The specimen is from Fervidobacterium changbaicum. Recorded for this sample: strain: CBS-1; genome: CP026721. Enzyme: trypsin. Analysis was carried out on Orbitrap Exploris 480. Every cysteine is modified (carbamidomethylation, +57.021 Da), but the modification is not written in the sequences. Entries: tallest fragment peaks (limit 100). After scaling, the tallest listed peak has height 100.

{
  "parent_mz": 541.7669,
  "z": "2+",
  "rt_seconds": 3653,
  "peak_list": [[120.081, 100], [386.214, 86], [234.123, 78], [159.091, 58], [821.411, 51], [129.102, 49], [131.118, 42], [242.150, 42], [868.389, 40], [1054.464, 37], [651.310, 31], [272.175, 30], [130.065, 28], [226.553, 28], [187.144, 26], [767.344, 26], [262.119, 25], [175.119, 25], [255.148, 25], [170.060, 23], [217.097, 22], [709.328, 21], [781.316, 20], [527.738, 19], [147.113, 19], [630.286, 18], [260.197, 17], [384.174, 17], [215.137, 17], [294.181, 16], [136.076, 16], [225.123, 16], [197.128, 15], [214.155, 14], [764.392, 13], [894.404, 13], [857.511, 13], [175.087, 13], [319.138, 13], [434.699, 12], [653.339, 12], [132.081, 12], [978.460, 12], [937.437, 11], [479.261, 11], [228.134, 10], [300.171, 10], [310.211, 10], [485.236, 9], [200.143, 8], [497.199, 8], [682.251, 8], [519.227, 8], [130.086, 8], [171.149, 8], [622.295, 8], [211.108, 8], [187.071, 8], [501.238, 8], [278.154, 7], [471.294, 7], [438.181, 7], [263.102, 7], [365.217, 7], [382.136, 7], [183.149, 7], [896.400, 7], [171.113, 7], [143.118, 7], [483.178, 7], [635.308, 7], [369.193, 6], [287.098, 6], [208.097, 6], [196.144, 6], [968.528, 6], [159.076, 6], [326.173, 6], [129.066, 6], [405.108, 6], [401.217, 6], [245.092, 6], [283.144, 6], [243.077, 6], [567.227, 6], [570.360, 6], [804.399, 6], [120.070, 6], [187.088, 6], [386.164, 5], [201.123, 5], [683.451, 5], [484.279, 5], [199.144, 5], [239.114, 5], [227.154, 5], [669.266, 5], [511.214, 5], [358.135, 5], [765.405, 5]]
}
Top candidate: NFGLGDNAFK - near certain, 99%
PTMs: none
Theoretical neutral mass: 1081.5193 Da
Precursor error: -0.0 ppm
Intensity explained: 28%
Bond coverage: 7 of 9
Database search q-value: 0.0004
Source protein: DUF4438 domain-containing protein (CBS1_09880, A0AAE5XDD6)
Location: 57-66
Taxon: Fervidobacterium changbaicum
Neutral mass: 1081.519 Da
Order taken from the database: N1-F2, G5-D6
Peak identities: imm F at 120.081; a2+ at 234.123; y8+ at 821.411; y1-H2O+ at 129.102; y6+ at 651.310; b2+ at 262.119; y1+ at 147.113; y2+ at 294.181; y7+ at 764.392; b3+ at 319.138; y4+ at 479.261; internal GLG at 228.134; y1-NH3+ at 130.086; y3+ at 365.217; internal GDN at 287.098; b2-NH3+ at 245.092; internal GDNA at 358.135